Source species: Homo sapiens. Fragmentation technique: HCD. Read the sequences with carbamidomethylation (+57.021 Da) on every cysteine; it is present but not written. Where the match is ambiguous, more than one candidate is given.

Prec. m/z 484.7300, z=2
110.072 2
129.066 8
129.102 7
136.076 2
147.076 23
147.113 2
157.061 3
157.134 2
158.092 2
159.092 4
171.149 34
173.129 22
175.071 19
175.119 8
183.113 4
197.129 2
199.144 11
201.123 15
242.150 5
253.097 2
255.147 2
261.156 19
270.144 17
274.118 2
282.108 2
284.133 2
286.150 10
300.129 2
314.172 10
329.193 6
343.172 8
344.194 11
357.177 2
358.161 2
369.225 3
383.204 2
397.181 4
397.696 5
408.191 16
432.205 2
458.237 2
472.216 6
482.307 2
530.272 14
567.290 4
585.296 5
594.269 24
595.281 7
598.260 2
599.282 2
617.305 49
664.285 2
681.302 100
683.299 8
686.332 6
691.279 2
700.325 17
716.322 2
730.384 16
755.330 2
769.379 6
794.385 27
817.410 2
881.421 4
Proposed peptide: SSISWM(ox)GGK
Estimated confidence: very strong, 99%
Modifications: oxidation on M6
Error: +2.2 ppm
Explained intensity: 66%
Cleavages seen: 7 of 8
Protein's organism: Homo sapiens
Stretches of unproven order: none
Peak identities: y1-18 129.102, a2 147.076, y1 147.113, b2-18 157.061, imm. W 159.092, internal SI-28 173.129, b2 175.071, internal SI-18 183.113, internal SI 201.123, y3 261.156, b3-18 270.144, internal SW 274.118, y4-64 344.194, b4-18 357.177, y7(2+) 397.696, y4 408.191, y8-18(2+) 432.205, y5-64 530.272, y5 594.269, y6-64 617.305, y6 681.302, y7-64 730.384, y7 794.385, y8 881.421